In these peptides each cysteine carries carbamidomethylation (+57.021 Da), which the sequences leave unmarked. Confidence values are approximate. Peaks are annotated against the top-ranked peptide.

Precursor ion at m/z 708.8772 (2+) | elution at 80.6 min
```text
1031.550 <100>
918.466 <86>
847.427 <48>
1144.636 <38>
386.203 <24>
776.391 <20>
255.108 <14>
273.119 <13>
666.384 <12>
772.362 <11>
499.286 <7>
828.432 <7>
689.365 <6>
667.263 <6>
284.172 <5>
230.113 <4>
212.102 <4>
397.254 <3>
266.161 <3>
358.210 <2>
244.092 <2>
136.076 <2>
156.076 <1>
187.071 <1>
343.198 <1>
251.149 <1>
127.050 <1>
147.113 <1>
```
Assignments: 1031.55 [y9]; 918.47 [y8]; 847.43 [y7]; 1144.64 [y10]; 386.20 [b3]; 776.39 [y6]; 255.11 [b2-H2O]; 273.12 [b2]; 499.29 [b4]; 689.37 [y5]; 284.17 [y2]; 230.11 [internal-AAS]; 212.10 [internal-AAS-H2O]; 397.25 [y3]; 266.16 [y2-H2O]; 358.21 [a3]; 136.08 [Imm-Y]; 343.20 [internal-LAAS]; 251.15 [internal-LH]; 147.11 [y1]
Candidate peptides: {"[Carbamyl]-TQILAASYELHK": 0.85}
Chemical formula: C63H101N17O20 | Matched intensity: 90% | Bond coverage: 9 of 11 | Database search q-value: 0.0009 | Taxon: Homo sapiens | Residues whose order the peaks leave open: T1-Q2, Y8-E9

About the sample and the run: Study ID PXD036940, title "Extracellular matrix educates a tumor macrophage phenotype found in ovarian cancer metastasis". Organism(s): Homo sapiens. Conditions of this sample: clinical group: ovarian cancer metastasis; extract: ECM enrichment, urea solubilization, trypsin digest. The peptides result from digestion with trypsin. Acquisition instrument: Q Exactive.